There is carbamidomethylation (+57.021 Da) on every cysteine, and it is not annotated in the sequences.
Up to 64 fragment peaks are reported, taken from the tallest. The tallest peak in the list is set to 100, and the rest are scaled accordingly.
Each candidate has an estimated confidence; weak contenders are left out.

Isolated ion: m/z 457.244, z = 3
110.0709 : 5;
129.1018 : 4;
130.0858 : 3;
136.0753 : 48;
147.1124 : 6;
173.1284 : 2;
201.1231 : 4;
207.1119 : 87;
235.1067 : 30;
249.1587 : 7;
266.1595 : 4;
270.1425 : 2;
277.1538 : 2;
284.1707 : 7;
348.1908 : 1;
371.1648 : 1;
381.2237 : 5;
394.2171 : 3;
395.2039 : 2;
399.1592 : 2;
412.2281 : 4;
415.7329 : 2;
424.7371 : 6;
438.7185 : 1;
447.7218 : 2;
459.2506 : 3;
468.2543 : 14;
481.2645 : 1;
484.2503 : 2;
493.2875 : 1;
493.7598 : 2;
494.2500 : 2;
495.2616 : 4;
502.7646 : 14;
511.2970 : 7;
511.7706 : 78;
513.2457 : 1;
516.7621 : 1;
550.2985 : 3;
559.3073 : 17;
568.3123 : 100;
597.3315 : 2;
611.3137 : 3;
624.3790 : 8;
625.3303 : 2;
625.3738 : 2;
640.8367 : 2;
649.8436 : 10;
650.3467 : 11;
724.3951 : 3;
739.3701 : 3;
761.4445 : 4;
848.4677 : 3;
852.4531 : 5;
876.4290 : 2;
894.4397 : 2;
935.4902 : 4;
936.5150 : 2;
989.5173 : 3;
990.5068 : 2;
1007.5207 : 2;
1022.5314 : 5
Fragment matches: y1 at 147.1124, y2 at 284.1707, y3 at 412.2281, y4 at 511.2970, y5 at 624.3790, y6 at 761.4445, y6++ at 381.2237, y7 at 848.4677, y7++ at 424.7371, y8++ at 468.2543, y9 at 1022.5314, y9++ at 511.7706, y10++ at 568.3123, y11++ at 649.8436, b2 at 235.1067, b3 at 348.1908, y1-H2O at 129.1018, y1-NH3 at 130.0858, y2-H2O at 266.1595, y3-H2O at 394.2171, y3-NH3 at 395.2039, y4-H2O at 493.2875, y7-H2O++ at 415.7329, y8-H2O++ at 459.2506, y9-H2O++ at 502.7646, y10-H2O++ at 559.3073, y11-H2O++ at 640.8367, a2 at 207.1119, int IS-CO at 173.1284, int IS at 201.1231, int YI-CO at 249.1587, int YI at 277.1538, int SSSH at 399.1592, Imm-H at 110.0709, Imm-Y at 136.0753, y11++ M+1 at 650.3467
Sequence: AYISSSHLVQHK
Confidence: firm, 99%
Modifications: none
Elemental formula: C61H96N18O18
Bond coverage: 11 of 11
Order not fixed by the main ion series: none

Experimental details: Experimental condition: run type: standard. MS2 fragmentation method: HCD. No biological sample was used; the peptides were synthesised.